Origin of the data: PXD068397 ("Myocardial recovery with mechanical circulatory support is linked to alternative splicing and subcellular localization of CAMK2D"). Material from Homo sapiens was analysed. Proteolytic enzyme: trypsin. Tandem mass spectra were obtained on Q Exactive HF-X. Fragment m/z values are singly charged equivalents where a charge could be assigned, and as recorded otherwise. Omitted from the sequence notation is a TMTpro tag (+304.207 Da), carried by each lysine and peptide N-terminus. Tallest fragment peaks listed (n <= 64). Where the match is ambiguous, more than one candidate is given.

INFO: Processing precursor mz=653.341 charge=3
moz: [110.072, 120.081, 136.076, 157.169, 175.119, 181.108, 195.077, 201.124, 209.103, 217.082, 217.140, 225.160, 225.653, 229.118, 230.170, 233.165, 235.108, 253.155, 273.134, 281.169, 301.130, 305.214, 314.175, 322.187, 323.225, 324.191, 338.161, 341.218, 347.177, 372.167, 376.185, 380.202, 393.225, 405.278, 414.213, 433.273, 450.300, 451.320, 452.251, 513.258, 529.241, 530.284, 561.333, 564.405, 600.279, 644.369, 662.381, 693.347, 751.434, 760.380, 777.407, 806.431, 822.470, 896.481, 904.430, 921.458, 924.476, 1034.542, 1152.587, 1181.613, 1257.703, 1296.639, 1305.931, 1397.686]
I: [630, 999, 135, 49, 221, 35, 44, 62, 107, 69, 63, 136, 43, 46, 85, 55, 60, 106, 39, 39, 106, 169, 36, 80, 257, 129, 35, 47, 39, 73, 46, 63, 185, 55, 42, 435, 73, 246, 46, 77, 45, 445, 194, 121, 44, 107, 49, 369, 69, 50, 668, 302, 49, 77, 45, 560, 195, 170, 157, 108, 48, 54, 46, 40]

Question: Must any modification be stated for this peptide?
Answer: Negative.

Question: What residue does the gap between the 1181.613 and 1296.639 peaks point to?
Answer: It works out to 115.026, which fits aspartate (D) (residue mass 115.027).

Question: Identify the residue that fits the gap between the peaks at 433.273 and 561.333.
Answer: The gap comes to 128.060. The residue that fits is glutamine (Q), residue mass 128.059.

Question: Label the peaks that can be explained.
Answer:
y1: 175.119
y2: 322.187
y3: 393.225
y4: 530.284
y5: 693.347
y5++: 347.177
y6: 806.431
y7: 921.458
y8: 1034.542
y9: 1181.613
y10: 1296.639
y11: 1397.686
b1: 433.273
b2: 561.333
b3: 662.381
b4: 777.407
b5: 924.476
b7: 1152.587
y4-NH3: 513.258
y7-NH3: 904.430
b3-H2O: 644.369
b4-NH3: 760.380
a1: 405.278
a5: 896.481
internal HA-CO: 181.108
internal LD-CO: 201.124
internal HA: 209.103
internal TD: 217.082
internal LD: 229.118
internal YH-CO: 273.134
internal YH: 301.130
internal YHA: 372.167
internal DFL: 376.185
internal IYH: 414.213
internal DIYH: 529.241
imm. H: 110.072
imm. F: 120.081
imm. Y: 136.076
intact tag: 305.214

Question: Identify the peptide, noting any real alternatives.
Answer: QQTDFLDIYHAFR 99%

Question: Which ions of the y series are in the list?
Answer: y1, y2, y3, y4, y5, y6, y7, y8, y9, y10 and y11.